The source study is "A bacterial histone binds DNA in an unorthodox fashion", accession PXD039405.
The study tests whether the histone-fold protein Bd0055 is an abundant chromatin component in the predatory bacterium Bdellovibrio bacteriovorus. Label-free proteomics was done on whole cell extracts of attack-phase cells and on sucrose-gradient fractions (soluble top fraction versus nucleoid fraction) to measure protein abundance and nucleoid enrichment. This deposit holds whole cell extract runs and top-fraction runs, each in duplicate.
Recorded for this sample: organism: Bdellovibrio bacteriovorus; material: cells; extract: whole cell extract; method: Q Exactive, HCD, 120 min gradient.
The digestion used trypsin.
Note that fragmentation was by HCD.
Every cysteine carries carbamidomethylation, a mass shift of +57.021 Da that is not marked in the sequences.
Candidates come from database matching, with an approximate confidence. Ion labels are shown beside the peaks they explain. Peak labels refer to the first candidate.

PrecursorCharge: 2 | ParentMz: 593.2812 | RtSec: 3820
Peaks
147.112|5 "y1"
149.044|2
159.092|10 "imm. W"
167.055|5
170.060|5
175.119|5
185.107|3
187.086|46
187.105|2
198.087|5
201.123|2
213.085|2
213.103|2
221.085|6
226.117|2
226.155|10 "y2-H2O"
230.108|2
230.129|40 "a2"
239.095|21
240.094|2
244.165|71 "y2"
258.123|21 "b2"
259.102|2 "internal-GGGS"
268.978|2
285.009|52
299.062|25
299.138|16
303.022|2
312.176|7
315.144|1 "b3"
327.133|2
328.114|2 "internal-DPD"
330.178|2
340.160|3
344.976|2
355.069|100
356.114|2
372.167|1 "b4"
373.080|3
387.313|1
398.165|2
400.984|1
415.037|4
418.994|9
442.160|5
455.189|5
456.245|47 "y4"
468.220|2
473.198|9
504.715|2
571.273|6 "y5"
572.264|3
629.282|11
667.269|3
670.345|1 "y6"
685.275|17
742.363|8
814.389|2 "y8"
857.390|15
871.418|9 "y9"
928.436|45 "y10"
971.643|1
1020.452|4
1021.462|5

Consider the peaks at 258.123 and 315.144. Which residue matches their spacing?
Delta = 57.021; match: glycine (G) (residue mass 57.021).

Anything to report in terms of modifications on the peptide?
Negative.

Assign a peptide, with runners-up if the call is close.
* AWGGGSVDPDPK | very strong, 99%

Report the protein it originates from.
Peptide ABC transporter substrate-binding protein (AZI85_11030, A0A150WCA6, Bdellovibrio bacteriovorus), residues 435 to 446; it is shared, with other genes numbering 2.

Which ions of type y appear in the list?
y1, y2, y4, y5, y6, y8, y9 and y10.

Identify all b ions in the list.
b2, b3 and b4.

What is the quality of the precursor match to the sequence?
The calculated m/z comes out at 593.2804, for an error of +1.4 ppm.